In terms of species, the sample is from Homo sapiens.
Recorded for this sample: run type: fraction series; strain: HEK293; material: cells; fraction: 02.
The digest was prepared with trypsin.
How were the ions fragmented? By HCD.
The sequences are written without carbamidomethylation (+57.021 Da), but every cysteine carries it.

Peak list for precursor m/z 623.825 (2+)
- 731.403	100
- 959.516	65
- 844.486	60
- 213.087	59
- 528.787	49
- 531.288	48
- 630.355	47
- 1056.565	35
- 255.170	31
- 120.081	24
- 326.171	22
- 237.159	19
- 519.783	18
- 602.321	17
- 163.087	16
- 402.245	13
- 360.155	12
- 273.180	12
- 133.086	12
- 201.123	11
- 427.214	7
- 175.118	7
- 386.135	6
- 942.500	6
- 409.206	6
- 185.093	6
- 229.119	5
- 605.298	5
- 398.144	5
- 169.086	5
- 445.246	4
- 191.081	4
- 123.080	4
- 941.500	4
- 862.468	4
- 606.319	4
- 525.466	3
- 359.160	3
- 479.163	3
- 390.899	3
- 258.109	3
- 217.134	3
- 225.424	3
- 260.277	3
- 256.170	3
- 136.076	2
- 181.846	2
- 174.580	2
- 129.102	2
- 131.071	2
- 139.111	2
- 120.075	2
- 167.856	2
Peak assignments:
  175.118 y1 +R
  402.245 y3 +LN
  531.288 y4 +E
  630.355 y5 +V
  731.403 y6 +T
  844.486 y7 +L
  959.516 y8 +D
  1056.565 y9 +P
  528.787 y9^2
  191.081 b1 +(carb)-F
  941.500 y8-H2O
  519.783 y9-H2O^2
  163.087 a1
  185.093 PD-CO internal
  201.123 TV internal
  213.087 PD internal
  229.119 DL internal
  326.171 PDL internal
  427.214 PDLT internal
  120.081 imm F
Candidate sequences: {"(carb)-FPDLTVELNR": "confident"}
PTMs: carbamylation on the N-terminus; Formula: C55H87N15O18; Intensity explained: 75%; Species: Homo sapiens; Precursor neutral mass: 1245.635 Da; Stretches of unproven order: L8-N9